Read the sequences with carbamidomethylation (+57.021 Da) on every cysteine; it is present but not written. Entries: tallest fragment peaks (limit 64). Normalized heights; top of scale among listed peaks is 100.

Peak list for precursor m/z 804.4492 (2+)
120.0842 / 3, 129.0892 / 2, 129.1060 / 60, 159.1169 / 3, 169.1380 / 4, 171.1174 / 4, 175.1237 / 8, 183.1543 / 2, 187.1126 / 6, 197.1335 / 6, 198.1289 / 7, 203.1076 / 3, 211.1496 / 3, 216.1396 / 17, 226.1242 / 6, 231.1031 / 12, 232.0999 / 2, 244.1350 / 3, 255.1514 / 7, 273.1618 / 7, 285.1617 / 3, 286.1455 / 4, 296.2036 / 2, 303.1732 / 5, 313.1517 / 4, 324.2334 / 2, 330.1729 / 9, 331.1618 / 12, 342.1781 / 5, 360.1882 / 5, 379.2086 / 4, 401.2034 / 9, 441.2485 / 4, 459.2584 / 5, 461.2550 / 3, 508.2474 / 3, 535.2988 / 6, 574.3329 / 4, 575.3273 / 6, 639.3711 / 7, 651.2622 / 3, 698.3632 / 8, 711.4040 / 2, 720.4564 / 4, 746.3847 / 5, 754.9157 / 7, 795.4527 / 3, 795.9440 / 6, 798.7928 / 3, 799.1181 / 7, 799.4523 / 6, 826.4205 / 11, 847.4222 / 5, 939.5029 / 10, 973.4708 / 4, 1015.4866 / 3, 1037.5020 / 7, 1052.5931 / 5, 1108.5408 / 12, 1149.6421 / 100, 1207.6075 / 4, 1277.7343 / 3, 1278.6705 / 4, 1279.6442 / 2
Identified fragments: 379.21 y3, 535.30 y5, 698.36 y6, 826.42 y7, 939.50 y8, 1052.59 y9, 1149.64 y10, 575.33 y10²⁺, 1277.73 y11, 639.37 y11²⁺, 711.40 y13²⁺, 754.92 y14²⁺, 331.16 b4, 459.26 b5, 461.26 y4-NH3, 313.15 b4-H2O, 441.25 b5-H2O, 795.45 p-H2O²⁺, 795.94 p-NH3²⁺, 360.19 internal SGSK
First choice: VSGSKPLLQYGVGFR
Posterior probability: 99%
PTMs: none
Elemental formula: C74H118N20O20
Error: +0.4 ppm
Cleavages seen: 10 of 14
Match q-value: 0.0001
Protein: Outer membrane protein beta-barrel domain-containing protein (MXAN_4686, Q1D3C1)
Protein positions: 221-235
Organism: Myxococcus xanthus

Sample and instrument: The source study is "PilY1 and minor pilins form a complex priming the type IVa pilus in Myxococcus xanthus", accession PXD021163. Organism(s): Myxococcus xanthus DK 1622. Conditions of this sample: strain: DK1622 derivative. The protein sample was treated with trypsin for digestion. Instrument of acquisition: Q Exactive.